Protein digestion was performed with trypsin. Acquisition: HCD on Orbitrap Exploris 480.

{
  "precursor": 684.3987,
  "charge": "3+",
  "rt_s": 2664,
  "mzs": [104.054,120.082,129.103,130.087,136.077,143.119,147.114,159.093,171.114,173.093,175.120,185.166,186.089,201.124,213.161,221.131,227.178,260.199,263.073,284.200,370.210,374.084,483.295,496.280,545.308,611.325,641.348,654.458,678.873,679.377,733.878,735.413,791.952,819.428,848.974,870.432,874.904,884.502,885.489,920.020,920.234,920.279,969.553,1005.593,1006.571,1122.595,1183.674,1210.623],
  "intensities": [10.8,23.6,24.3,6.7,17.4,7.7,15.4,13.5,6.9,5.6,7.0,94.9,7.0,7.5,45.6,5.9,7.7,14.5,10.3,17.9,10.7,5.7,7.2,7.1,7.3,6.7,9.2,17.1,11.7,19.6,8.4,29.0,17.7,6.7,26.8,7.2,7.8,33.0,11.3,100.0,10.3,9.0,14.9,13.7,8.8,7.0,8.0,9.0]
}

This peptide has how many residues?
The peptide is 19 residues long.

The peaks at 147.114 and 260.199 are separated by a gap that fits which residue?
Subtraction gives 113.085, which matches the residue mass of leucine or isoleucine (L/I) (113.084).

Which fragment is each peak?
147.114 y1+
260.199 y2+
678.873 y12++
735.413 y13++
791.952 y14++
848.974 y15++
884.502 y16++
920.020 y17++
969.553 y18++
213.161 b2+
284.200 b3+
129.103 y1-H2O+
130.087 y1-NH3+
185.166 a2+
143.119 int(VA-CO)
171.114 int(VA)
186.089 int(AN)
227.178 int(IL)
370.210 int(AANI)
104.054 immonium M

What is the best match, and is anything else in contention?
LVAANILGRPVEEAMNILK
How sure: 0.99

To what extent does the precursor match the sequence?
The calculated m/z comes out at 684.3942, for an error of +6.5 ppm.

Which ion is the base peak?
Peak m/z 920.020 -> y17++: the last 17 residues (AANILGRPVEEAMNILK), charge 2+.

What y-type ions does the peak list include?
y1, y2, y12, y13, y14, y15, y16, y17 and y18.